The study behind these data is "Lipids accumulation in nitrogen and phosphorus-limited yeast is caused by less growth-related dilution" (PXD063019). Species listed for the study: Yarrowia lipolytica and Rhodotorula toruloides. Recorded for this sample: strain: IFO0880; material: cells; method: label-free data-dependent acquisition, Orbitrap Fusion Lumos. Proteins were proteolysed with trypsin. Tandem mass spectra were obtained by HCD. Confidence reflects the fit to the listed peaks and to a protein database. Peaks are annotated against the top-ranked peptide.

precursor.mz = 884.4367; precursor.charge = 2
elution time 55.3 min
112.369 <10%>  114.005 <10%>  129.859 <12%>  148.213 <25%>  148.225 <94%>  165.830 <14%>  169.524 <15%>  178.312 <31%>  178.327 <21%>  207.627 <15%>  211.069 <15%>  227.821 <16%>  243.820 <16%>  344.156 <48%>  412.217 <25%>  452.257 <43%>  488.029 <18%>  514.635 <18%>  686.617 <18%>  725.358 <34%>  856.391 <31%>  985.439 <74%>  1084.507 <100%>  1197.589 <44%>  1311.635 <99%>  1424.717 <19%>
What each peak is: 452.257 -> y4; 725.358 -> y7 +DAS; 856.391 -> y8 +M; 985.439 -> y9 +E; 1084.507 -> y10 +V; 1197.589 -> y11 +L; 1311.635 -> y12 +N; 1424.717 -> y13 +L; 344.156 -> b4
Best candidate: TGNALNLVEMDASPHAK
Match confidence: very high
Not ruled out: none in contention
Mods: none
Formula: C74H122N22O26S
Calculated mass: 1766.8621 Da
Share of listed intensity explained: 57%
Bonds covered: 8 of 16
From protein: Proteophosphoglycan ppg4 (FGENESH: predicted gene_1.732, A0A0K3CCI4)
Residues: 327-343
Organism: Rhodotorula toruloides
Order taken from the database: T1-A4, D11-S13, P14-K17